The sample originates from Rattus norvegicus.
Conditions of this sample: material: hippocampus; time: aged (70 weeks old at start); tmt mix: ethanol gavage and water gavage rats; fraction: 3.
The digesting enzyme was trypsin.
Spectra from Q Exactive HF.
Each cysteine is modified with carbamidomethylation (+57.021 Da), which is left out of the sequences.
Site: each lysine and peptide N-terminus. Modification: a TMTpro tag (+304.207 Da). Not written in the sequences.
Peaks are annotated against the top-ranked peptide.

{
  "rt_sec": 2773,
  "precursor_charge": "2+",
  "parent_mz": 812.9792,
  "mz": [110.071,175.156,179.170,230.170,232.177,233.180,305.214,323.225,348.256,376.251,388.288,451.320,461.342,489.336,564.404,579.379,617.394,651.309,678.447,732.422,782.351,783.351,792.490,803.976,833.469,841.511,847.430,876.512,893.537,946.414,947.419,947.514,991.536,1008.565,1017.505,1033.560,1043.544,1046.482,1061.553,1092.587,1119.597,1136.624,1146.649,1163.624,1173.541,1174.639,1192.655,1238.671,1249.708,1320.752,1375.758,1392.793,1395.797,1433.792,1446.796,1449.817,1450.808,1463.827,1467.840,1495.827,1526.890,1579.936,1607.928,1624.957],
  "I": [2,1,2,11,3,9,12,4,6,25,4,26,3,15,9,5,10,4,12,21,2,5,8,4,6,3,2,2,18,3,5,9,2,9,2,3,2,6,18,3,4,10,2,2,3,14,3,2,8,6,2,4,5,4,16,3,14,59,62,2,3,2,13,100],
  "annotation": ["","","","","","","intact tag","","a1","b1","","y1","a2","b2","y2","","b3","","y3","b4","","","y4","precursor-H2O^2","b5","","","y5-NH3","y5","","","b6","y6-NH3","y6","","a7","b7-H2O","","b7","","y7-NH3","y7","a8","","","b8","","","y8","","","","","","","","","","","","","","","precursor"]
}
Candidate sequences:
1. AIQDTNNLK - secure
Chemical formula: C58[13C]14H123N15[15N]4O22
Share of listed intensity explained: 56%
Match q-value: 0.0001
From protein: Similar to human chromosome 17 open reading frame 75 (C10h17orf75, D3ZEJ9)
Species: Rattus norvegicus
Observed mass: 1623.944 Da
Residues whose order the peaks leave open: none